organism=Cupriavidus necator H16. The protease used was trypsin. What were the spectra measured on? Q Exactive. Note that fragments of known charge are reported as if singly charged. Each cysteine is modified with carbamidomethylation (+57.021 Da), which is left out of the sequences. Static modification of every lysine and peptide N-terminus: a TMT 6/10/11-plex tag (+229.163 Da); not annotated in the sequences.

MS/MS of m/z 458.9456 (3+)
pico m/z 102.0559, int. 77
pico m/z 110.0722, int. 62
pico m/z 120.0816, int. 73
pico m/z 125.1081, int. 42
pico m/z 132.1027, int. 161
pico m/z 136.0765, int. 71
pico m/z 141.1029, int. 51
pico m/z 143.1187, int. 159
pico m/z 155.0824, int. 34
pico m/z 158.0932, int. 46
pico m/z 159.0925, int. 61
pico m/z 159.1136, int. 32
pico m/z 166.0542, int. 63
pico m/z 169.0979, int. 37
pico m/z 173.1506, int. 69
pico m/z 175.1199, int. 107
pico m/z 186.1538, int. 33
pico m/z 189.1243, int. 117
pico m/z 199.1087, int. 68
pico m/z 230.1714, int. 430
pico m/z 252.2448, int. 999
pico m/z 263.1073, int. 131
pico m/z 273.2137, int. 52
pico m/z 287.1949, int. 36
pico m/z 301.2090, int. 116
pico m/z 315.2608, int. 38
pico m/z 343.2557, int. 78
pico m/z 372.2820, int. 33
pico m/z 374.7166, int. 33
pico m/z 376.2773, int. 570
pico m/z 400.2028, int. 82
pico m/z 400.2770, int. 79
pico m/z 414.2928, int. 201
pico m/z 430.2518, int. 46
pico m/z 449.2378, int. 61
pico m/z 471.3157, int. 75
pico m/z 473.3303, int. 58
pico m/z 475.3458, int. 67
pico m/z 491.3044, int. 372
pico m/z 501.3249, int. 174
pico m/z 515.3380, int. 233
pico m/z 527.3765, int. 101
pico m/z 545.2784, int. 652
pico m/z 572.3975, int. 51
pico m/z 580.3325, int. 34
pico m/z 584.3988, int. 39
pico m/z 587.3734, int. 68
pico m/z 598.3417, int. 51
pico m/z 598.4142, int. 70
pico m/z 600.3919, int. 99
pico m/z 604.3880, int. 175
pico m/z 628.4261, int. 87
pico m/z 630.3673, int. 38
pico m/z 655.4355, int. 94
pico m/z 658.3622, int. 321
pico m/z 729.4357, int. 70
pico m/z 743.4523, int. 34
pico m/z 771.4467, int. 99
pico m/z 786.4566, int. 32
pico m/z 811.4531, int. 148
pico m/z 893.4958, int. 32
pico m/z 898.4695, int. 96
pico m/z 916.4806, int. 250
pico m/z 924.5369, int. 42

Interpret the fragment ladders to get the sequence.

At charge 3+, a precursor m/z of 458.9456 gives a neutral mass of 1373.815 Da.

y ladder, starting at 19.018 for water plus a proton, read from the C-terminus:
y1 376.2773: +357.2595 = K(+229.16)
y2 491.3044: +115.0271 = D
y3 604.3880: +113.0836 = L/I
Going from the last y ion to the whole peptide (MH+): 770.43 = a gap, not read here

For the b series, read from the N-terminus and start from a proton (1.007):
b1 301.2090: +300.2017 = A with the terminal +229.16
b2 430.2518: +129.0428 = E
b3 545.2784: +115.0266 = D
b4 658.3622: +113.0838 = L/I
b5 771.4467: +113.0845 = L/I
Gap from the last b ion to MH+ - H2O: 585.36 = a gap, not read here

Matched peptide: AEDLLIDK. Calculated mass: 1373.817 Da. The ladders do not distinguish L from I.

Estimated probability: 99%
Explained peaks:
545.28: b3+
376.28: y1+
230.17: tag ion
491.30: y2+
658.36: b4+
604.39: y3+
301.21: b1+
771.45: b5+
102.06: immonium E
273.21: a1+
430.25: b2+
630.37: a4+
743.45: a5+